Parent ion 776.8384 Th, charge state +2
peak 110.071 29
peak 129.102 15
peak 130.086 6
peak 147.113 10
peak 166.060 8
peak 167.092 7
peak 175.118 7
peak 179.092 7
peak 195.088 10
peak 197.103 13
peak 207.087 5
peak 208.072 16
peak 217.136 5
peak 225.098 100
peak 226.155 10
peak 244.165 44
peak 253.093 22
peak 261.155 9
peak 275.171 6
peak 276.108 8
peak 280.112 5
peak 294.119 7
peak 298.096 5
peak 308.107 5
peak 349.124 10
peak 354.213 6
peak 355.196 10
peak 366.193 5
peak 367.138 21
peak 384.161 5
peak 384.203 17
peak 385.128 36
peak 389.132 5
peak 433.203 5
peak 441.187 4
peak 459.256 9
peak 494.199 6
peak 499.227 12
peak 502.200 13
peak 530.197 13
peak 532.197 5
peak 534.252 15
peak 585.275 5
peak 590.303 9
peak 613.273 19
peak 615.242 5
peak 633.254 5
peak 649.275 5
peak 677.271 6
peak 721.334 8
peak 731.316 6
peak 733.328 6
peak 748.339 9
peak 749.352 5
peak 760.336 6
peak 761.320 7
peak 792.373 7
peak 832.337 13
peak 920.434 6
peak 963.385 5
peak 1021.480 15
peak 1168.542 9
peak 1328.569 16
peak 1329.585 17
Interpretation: SHC(+57.02)FTQAMMSQPK (0.99)
Mods: carbamidomethylation on C3 | Chemical formula: C64H101N19O20S3 | Calculated mass: 1551.6632 Da | Mass error: -0.6 ppm | Share of listed intensity explained: 56% | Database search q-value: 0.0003 | Neutral mass: 1551.662 Da
Interpreted peaks: 110.071 immonium H; 129.102 y_1-H2O; 130.086 y_1-NH3; 147.113 y_1; 197.103 a_2; 207.087 b_2-H2O; 225.098 b_2; 226.155 y_2-H2O; 244.165 y_2; 280.112 C(+57.02)F-CO internal; 298.096 HC(+57.02) internal; 308.107 C(+57.02)F internal; 354.213 y_3-H2O; 355.196 y_3-NH3; 385.128 b_3; 459.256 y_4; 532.197 b_4; 590.303 y_5; 615.242 b_5-H2O; 633.254 b_5; 721.334 y_6; 733.328 y_12(2+); 792.373 y_7; 832.337 b_7; 920.434 y_8; 963.385 b_8; 1021.480 y_9; 1168.542 y_10; 1328.569 y_11

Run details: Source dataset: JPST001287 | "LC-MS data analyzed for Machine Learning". In terms of species, the sample is from Mus musculus. Experimental condition: strain: C57BL/6; material: liver; health: healthy adult male; extract: tryptic and Lys-C peptides. Proteins were digested with trypsin. Instrument used: Q Exactive.